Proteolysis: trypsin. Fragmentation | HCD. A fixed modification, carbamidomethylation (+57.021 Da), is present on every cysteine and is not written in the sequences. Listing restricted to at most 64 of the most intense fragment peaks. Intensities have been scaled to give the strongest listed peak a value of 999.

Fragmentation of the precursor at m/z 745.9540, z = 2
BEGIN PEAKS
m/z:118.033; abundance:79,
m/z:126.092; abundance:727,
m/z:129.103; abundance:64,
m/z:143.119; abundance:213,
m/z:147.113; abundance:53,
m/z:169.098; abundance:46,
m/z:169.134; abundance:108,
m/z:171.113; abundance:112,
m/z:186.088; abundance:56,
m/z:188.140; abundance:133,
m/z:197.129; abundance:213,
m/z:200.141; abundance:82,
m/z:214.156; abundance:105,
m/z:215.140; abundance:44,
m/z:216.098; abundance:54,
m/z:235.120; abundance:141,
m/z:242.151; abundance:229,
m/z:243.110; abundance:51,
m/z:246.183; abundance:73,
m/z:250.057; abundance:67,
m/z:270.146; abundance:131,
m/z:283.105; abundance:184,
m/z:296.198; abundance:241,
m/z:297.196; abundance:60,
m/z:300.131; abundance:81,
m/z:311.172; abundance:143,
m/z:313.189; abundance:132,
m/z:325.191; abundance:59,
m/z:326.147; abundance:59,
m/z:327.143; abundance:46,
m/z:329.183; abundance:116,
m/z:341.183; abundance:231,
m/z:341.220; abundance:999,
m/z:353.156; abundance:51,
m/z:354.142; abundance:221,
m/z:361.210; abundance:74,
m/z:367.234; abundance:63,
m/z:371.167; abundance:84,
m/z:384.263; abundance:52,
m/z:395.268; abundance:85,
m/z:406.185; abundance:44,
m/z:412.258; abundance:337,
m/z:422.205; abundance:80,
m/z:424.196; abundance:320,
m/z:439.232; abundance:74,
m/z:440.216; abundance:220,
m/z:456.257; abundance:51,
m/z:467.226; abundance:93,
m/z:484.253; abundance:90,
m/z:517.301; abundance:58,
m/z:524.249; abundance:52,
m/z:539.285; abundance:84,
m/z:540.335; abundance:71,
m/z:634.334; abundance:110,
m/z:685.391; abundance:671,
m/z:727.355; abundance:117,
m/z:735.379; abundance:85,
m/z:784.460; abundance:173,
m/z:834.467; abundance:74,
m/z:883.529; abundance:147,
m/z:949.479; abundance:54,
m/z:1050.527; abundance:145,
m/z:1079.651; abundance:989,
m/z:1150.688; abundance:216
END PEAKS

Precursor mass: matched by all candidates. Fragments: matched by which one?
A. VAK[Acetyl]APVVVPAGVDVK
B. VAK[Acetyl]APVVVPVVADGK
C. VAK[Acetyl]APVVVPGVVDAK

It is A, VAK[Acetyl]APVVVPAGVDVK.

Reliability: fairly high
Marked peaks: 126.092 -> imm. K(ac)-NH3; 129.103 -> y1-H2O; 143.119 -> a2; 147.113 -> y1; 169.098 -> internal AP; 169.134 -> internal PV-CO; 171.113 -> b2; 197.129 -> internal PV; 214.156 -> internal AK[Acetyl]-CO; 242.151 -> internal AK[Acetyl]; 246.183 -> y2; 296.198 -> internal PVV; 313.189 -> internal AK[Acetyl]A; 325.191 -> internal VPAG; 341.220 -> b3; 361.210 -> y3; 367.234 -> internal APVV; 384.263 -> a4; 395.268 -> internal PVVV; 412.258 -> b4; 440.216 -> internal PAGVD; 517.301 -> y5; 539.285 -> internal PAGVDV; 540.335 -> y11 2+; 685.391 -> y7; 784.460 -> y8; 883.529 -> y9; 1079.651 -> y11; 1150.688 -> y12